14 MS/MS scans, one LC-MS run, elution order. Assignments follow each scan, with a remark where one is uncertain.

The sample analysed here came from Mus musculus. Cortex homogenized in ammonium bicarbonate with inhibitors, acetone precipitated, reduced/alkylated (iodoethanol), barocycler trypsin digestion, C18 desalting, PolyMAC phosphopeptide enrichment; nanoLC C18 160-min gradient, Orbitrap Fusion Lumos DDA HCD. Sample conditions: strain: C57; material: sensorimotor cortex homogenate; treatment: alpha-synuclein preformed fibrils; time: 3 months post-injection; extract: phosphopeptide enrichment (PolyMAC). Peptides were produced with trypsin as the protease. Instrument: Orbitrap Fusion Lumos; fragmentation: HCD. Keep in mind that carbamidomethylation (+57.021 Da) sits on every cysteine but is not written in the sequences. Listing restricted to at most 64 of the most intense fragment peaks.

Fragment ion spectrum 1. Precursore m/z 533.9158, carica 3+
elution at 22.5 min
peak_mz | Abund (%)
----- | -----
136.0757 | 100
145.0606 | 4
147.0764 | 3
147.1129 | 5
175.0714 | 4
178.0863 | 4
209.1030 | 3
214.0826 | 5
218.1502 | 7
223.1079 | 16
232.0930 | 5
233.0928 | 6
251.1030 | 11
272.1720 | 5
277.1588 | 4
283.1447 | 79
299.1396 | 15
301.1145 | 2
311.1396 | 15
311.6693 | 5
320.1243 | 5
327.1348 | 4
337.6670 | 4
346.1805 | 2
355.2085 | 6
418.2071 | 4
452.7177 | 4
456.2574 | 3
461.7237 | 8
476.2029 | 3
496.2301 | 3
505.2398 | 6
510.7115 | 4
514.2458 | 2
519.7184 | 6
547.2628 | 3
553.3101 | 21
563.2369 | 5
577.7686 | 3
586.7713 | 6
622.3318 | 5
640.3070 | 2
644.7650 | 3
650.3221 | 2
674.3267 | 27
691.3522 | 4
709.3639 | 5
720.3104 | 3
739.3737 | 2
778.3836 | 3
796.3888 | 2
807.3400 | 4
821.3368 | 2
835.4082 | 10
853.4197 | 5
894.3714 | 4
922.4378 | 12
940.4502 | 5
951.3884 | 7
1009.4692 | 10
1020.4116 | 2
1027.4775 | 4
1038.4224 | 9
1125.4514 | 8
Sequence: SGSGM[Oxidation]SVISSSSVDQR, probable, 90%
Mods: oxidation on M5
Annotated peaks:
b2 145.0606
b3-18 214.0826
b3 232.0930
y3 418.2071
y7 778.3836

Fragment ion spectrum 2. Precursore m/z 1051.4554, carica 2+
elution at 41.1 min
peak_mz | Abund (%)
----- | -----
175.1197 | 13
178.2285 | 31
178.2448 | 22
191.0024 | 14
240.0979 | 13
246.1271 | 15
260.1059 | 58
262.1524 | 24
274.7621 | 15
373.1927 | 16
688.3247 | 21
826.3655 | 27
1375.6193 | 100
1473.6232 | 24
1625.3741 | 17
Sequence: VCLQQPSAS[Phospho]PQGGSSFESR, likely, 65%; VCLQQPS[Phospho]ASPQGGSSFESR, unlikely, 20%
Annotated peaks, assuming the first:
y1 175.1197
b2 260.1059
y2 262.1524
b3 373.1927
y14-98^2+ 688.3247
y8 826.3655
y14-98 1375.6193
y14 1473.6232

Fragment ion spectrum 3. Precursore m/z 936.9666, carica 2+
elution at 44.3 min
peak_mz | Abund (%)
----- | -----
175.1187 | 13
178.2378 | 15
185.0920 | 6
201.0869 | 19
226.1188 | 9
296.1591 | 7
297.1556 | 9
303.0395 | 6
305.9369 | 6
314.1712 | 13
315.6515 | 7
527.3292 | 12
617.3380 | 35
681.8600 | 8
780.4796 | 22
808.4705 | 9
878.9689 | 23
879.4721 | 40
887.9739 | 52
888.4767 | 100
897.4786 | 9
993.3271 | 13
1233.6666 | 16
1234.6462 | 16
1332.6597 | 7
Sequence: EALVEPASES[Phospho]PRPALAR, likely, 80%; EALVEPAS[Phospho]ESPRPALAR, unlikely, 10%
Annotated peaks, assuming the first:
y1 175.1187
b2 201.0869
b3-18 296.1591
b3 314.1712
y5 527.3292
y12-98^2+ 617.3380
y13-98^2+ 681.8600
y7 780.4796
precursor-98^2+ 887.9739
precursor-98^2+ iso1 888.4767
y12-98 1233.6666

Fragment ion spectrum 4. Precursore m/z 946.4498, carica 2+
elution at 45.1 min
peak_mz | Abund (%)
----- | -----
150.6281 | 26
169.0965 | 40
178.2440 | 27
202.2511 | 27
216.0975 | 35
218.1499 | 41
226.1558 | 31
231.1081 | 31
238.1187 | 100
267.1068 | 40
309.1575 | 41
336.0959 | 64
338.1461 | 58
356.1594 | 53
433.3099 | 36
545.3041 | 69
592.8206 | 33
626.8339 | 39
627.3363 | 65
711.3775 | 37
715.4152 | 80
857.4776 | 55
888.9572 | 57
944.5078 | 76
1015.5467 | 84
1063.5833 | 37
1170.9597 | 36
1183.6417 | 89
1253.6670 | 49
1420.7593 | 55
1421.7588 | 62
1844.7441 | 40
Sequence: QSSAPAS[Phospho]PAASAAGLAGQAAK, confident, 98%
Mods: phosphorylation on S7
Annotated peaks:
AP internal 169.0965
b2 216.0975
y2 218.1499
PAS[Phospho] internal 336.0959
b4-18 356.1594
y6 545.3041
y15-98^2+ 626.8339
y8 715.4152
y10 857.4776
y11 944.5078
y12 1015.5467
y14 1183.6417
y17-98 1420.7593
y17-98 iso1 1421.7588

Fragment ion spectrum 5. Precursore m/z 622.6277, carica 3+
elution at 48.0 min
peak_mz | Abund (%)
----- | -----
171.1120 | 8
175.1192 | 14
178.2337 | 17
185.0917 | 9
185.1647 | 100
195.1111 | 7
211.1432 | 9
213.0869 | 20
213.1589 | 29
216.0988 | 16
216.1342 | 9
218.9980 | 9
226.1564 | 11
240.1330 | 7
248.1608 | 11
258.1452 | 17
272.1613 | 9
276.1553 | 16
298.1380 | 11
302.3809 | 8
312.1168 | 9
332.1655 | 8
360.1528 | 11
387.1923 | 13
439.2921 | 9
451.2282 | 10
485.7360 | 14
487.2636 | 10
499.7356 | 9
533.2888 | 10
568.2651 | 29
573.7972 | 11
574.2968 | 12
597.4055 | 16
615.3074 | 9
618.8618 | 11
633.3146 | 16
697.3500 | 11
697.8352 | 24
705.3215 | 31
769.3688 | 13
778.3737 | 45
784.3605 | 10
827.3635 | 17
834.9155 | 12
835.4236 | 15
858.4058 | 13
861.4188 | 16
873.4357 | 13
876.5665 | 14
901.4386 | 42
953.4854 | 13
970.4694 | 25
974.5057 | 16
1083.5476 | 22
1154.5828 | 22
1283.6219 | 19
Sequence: VLGSQEALS[Phospho]PVHYEEK, confident, 99%
Mods: phosphorylation on S9
Annotated peaks:
LG internal 171.1120
a2 185.1647
b2 213.1589
SQ internal 216.0988
y2-18 258.1452
y2 276.1553
y3-18 387.1923
y7^2+ 451.2282
y8-98^2+ 485.7360
y4 568.2651
y5 705.3215
y14-98^2+ 778.3737
y14^2+ 827.3635
y15-98^2+ 834.9155
y15-98^2+ iso1 835.4236
y7 901.4386
y8-98 970.4694
y9-98 1083.5476
y10-98 1154.5828
y11-98 1283.6219

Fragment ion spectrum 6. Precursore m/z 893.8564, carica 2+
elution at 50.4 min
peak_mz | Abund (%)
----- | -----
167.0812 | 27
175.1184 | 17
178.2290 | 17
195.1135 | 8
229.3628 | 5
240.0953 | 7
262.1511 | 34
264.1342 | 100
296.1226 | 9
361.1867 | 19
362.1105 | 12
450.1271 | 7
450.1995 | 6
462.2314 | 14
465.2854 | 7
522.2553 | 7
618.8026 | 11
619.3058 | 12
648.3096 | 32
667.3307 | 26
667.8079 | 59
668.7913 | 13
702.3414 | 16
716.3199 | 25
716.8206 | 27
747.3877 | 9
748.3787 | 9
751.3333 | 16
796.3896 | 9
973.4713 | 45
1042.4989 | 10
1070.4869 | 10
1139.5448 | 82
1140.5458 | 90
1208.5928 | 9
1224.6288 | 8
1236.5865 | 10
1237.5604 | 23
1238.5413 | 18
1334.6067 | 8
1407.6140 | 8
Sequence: STS[Phospho]PPPS[Phospho]PEVWAESR, possible, 60%; S[Phospho]TSPPPS[Phospho]PEVWAESR, unlikely, 25%; ST[Phospho]SPPPS[Phospho]PEVWAESR, unlikely, 10%
Annotated peaks, assuming the first:
y1 175.1184
y2 262.1511
S[Phospho]PP internal 362.1105
y4 462.2314
y11-98^2+ 618.8026
y11-98^2+ iso1 619.3058
y5 648.3096
y12-98^2+ 667.3307
y12^2+ 716.3199
y12^2+ iso1 716.8206
y8 973.4713
y9-98 1042.4989
y10-98 1139.5448
y10-98 iso1 1140.5458

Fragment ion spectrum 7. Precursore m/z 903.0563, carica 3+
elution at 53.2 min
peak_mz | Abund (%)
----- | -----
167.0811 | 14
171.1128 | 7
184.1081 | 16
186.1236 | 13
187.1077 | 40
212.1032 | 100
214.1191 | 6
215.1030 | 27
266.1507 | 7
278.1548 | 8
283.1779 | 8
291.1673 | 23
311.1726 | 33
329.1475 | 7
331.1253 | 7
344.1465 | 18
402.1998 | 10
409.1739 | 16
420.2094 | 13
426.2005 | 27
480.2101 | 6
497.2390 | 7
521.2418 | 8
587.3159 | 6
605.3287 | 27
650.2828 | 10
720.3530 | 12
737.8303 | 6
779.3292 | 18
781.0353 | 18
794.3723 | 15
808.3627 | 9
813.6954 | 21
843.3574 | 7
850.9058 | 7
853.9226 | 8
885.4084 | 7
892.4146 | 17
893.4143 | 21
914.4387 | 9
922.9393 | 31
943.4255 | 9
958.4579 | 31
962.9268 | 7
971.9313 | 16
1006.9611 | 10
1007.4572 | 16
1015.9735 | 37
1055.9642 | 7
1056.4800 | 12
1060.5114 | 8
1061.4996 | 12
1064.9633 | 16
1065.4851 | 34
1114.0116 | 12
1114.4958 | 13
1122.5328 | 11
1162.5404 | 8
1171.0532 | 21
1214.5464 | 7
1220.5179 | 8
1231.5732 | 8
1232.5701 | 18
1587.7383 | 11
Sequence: AVPNVDAGSIIS[Phospho]DTERS[Phospho]DDGKESGK, possible, 60%; AVPNVDAGSIISDT[Phospho]ERS[Phospho]DDGKESGK, unlikely, 25%; AVPNVDAGSIIS[Phospho]DT[Phospho]ERSDDGKESGK, unlikely, 10%
Annotated peaks, assuming the first:
b2 171.1128
y2-18 186.1236
y2-17 187.1077
y3 291.1673
VPN internal 311.1726
NVD internal 329.1475
DAGS internal 331.1253
y4-18 402.1998
y4 420.2094
PNVD internal 426.2005
PNVDA internal 497.2390
y6-18 587.3159
y6 605.3287
y7 720.3530
b9-17 794.3723
y15-98^2+ 843.3574
y17-98^2+ 943.4255
y18-98^2+ 971.9313
y19-98^2+ 1007.4572
y10-98 1060.5114
y20-98^2+ 1064.9633
y21-98^2+ 1114.4958
y22^2+ 1220.5179

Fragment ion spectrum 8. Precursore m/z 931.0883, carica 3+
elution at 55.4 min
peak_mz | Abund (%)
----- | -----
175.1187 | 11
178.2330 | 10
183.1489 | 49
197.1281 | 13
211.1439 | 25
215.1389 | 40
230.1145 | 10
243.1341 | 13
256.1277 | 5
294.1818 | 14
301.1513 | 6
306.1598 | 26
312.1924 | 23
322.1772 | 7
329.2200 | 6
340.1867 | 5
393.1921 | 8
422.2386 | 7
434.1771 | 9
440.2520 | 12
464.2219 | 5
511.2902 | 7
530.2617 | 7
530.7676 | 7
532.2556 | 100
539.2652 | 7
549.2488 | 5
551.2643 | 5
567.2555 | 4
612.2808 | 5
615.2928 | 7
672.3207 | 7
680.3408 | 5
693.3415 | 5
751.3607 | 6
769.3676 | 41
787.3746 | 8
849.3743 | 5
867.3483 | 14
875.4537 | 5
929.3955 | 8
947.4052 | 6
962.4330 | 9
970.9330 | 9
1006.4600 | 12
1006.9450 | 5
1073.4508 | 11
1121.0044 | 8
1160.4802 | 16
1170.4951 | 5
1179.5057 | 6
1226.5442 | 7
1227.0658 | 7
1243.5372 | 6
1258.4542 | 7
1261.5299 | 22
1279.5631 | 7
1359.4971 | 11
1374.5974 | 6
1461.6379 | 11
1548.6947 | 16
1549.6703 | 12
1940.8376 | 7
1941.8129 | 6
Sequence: ELPLTQAPSAHSSITSGSCPGT[Phospho]PEMR, confident, 99%
Mods: phosphorylation on T22
Annotated peaks:
y1 175.1187
LP-28 internal 183.1489
LP internal 211.1439
a2 215.1389
TQ internal 230.1145
b2 243.1341
APS internal 256.1277
TQA internal 301.1513
y2 306.1598
a3 312.1924
b3-18 322.1772
b3 340.1867
y7^2+ 434.1771
PLTQ internal 440.2520
PLTQA internal 511.2902
y4 532.2556
PSAHSS internal 567.2555
y5-98 615.2928
y6-98 672.3207
y7-98 769.3676
y7 867.3483
y8-98 929.3955
y19-98^2+ 970.9330
y20-98^2+ 1006.4600
y10-98 1073.4508
y22-98^2+ 1121.0044
y11-98 1160.4802
b23-17^2+ 1170.4951
y23^2+ 1226.5442
b24^2+ 1243.5372
y11 1258.4542
y12-98 1261.5299
y12 1359.4971
y13-98 1374.5974
y14-98 1461.6379
y15-98 1548.6947
y19-98 1940.8376
y18 1941.8129

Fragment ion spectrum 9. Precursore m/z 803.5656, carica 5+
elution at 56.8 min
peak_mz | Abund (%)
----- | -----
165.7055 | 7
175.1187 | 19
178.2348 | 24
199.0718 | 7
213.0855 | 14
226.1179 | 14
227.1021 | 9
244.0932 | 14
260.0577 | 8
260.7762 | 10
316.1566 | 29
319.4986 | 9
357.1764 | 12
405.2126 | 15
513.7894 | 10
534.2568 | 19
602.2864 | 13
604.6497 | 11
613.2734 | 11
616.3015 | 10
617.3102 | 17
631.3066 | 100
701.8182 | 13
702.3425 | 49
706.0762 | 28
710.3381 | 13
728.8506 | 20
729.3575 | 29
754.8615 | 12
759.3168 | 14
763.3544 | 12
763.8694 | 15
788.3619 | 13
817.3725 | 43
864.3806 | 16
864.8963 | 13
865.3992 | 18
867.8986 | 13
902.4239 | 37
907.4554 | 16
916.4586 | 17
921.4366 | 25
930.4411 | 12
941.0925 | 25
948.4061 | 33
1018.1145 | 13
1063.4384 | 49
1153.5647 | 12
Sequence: [Acetyl]-AGYLSPAAYMYVEEQEYLQAYEDVLERY[Phospho]KDER, possible, 40%; [Acetyl]-AGYLSPAAYMYVEEQEY[Phospho]LQAYEDVLERYKDER, unlikely, 5%; [Acetyl]-AGYLSPAAYMYVEEQEYLQAY[Phospho]EDVLERYKDER, unlikely, 5%
Annotated peaks, assuming the first:
y1 175.1187
YLQ internal 405.2126
b5 534.2568
b6 631.3066
y10^2+ 701.8182
b7 702.3425

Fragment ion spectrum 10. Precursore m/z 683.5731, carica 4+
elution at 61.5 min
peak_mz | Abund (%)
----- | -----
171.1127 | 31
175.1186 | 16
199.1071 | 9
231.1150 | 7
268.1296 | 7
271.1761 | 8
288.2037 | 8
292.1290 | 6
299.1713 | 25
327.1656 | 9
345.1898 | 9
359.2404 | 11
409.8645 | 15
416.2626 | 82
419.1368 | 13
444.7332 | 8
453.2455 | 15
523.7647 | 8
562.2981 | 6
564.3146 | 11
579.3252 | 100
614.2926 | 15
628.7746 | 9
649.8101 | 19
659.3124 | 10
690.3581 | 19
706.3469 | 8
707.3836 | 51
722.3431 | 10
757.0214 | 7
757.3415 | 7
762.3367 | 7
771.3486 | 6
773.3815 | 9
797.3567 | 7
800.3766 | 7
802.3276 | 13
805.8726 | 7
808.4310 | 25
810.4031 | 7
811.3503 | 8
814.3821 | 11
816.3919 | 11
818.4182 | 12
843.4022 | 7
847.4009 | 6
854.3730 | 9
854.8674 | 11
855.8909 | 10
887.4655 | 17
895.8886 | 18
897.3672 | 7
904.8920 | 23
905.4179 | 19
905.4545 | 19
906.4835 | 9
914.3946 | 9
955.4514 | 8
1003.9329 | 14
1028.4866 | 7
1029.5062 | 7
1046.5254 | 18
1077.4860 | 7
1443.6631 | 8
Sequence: GLQFGSSFQRHS[Phospho]EPSTPTQYGALR, likely, 70%; GLQFGS[Phospho]SFQRHSEPSTPTQYGALR, unlikely, 10%; GLQFGSS[Phospho]FQRHSEPSTPTQYGALR, unlikely, 5%; GLQFGSSFQRHSEPS[Phospho]TPTQYGALR, unlikely, 5%
Annotated peaks, assuming the first:
b2 171.1127
y1 175.1186
TP internal 199.1071
a3 271.1761
y2 288.2037
QY internal 292.1290
b3 299.1713
PTQ internal 327.1656
y3 359.2404
y4 416.2626
y8-17^2+ 444.7332
y8^2+ 453.2455
y5-17 562.2981
y5 579.3252
b7-18 659.3124
y6-17 690.3581
y6 707.3836
b13-98^2+ 722.3431
y7 808.4310
b14-17^2+ 811.3503
b15-98^2+ 814.3821
b15-18^2+ 854.3730
b15-17^2+ 854.8674
y8-18 887.4655
b16-18^2+ 904.8920
y16-98^2+ 905.4545
b18-18^2+ 1003.9329

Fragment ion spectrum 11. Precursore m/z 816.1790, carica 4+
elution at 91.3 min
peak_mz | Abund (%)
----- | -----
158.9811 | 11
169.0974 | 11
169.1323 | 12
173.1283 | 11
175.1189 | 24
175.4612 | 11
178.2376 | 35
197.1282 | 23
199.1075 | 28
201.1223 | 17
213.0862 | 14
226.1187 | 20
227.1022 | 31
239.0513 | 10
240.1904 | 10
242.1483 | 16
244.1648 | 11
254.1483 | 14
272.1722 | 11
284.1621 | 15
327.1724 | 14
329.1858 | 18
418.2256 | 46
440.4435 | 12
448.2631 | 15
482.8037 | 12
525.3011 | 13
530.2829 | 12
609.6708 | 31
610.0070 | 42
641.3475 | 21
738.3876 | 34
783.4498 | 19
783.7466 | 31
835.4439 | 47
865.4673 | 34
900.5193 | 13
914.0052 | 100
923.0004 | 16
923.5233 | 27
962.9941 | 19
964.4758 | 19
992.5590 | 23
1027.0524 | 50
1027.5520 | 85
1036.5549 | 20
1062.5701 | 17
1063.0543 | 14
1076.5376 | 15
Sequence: GALSPVLMLSAAPEPPPRPPPALS[Phospho]PPGPGSAPR, probable, 90%
Mods: phosphorylation on S24
Annotated peaks:
y1 175.1189
b3 242.1483
y2 272.1722
SPV internal 284.1621
b4 329.1858
y9^2+ 418.2256
b6 525.3011
y7 641.3475
y8 738.3876
y9 835.4439
y18-98^2+ 865.4673
y19-98^2+ 914.0052
y19^2+ 962.9941
y21-98^2+ 1027.0524
y21-98^2+ iso1 1027.5520
y22-98^2+ 1062.5701

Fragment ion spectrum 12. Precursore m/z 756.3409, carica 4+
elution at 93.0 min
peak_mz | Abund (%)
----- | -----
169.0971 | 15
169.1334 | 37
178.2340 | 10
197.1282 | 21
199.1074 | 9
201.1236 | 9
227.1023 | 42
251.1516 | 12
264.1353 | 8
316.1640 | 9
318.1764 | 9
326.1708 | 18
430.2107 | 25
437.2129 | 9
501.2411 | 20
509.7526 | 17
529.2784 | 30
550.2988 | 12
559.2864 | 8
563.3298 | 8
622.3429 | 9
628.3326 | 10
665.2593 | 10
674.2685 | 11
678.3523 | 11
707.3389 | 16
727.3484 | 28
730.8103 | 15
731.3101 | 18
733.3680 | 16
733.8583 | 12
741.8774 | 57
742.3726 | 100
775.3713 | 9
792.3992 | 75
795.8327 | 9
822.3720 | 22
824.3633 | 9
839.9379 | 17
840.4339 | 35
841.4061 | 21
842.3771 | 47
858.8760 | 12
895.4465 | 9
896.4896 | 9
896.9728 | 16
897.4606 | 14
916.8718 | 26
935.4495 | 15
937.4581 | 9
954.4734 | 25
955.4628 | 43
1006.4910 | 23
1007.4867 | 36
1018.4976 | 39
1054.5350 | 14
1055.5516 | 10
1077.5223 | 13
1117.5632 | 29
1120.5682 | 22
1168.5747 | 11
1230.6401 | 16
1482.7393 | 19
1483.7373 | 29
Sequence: KSEPSS[Phospho]PDHGSSAIEQDLAALDAEMTQK, possible, 40%; KSEPS[Phospho]SPDHGSSAIEQDLAALDAEMTQK, unlikely, 25%; KS[Phospho]EPSSPDHGSSAIEQDLAALDAEMTQK, unlikely, 15%
Annotated peaks, assuming the first:
b2-17 199.1074
b13-18^2+ 665.2593
b13^2+ 674.2685
y6 707.3389
b14^2+ 730.8103
b14^2+ iso1 731.3101
y7 822.3720
b17^2+ 916.8718
y8 935.4495
y9 1006.4910
y10 1077.5223

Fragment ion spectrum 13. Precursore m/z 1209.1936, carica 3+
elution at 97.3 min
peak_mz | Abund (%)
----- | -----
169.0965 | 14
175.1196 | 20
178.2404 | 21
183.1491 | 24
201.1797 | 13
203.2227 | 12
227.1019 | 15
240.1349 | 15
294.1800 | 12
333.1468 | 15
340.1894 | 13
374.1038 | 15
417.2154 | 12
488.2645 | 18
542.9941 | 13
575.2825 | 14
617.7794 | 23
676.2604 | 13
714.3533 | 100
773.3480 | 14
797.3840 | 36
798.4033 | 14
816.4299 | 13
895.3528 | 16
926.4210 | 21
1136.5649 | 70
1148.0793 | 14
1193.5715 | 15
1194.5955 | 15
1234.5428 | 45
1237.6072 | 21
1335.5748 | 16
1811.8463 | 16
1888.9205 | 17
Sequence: LTYSQEMCDNIQDM[Oxidation]LGDLFTPIET[Phospho]PEAQNR, possible, 55%; LTYSQEM[Oxidation]CDNIQDMLGDLFTPIET[Phospho]PEAQNR, unlikely, 35%
Annotated peaks, assuming the first:
y1 175.1196
PE internal 227.1019
y3 417.2154
y4 488.2645
b5-18 575.2825
y10^2+ 617.7794
y6 714.3533
y7-98 797.3840
y7 895.3528
y8-98 926.4210
y10-98 1136.5649
y10 1234.5428
y11-98 1237.6072
y11 1335.5748

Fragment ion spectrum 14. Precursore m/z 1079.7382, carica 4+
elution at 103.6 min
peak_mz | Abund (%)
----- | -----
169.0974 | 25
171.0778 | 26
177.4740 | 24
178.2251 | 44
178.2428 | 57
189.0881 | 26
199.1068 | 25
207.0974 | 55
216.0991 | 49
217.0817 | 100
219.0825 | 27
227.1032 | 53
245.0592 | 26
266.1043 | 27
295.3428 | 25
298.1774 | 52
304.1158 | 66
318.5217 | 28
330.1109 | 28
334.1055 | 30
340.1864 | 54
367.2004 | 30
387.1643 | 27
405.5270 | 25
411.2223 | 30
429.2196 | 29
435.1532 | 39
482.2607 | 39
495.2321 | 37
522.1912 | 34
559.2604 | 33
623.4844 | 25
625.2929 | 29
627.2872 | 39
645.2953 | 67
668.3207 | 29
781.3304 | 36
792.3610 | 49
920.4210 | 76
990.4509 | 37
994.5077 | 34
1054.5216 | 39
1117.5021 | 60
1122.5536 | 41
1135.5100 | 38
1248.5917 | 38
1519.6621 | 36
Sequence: SPLMSEFQSQISSNPELAAIFESIQKDSSSTNLES[Phospho]MDTS, unlikely, 20%; SPLMSEFQSQISS[Phospho]NPELAAIFESIQKDSSSTNLESMDTS, unlikely, 5%; SPLMSEFQSQISSNPELAAIFES[Phospho]IQKDSSSTNLESMDTS, unlikely, 5%; SPLMSEFQSQISSNPELAAIFESIQKDSSS[Phospho]TNLESMDTS, unlikely, 5%
Annotated peaks, assuming the first:
y2-18 189.0881
y2 207.0974
b3 298.1774
y3-18 304.1158
PEL internal 340.1864
PELA internal 411.2223
b4 429.2196
y4-18 435.1532
PELAA internal 482.2607
y5-98 522.1912
b6-18 627.2872
b6 645.2953
b7 792.3610
b8 920.4210
b10-18 1117.5021
b10 1135.5100
b11 1248.5917
b14-17 1519.6621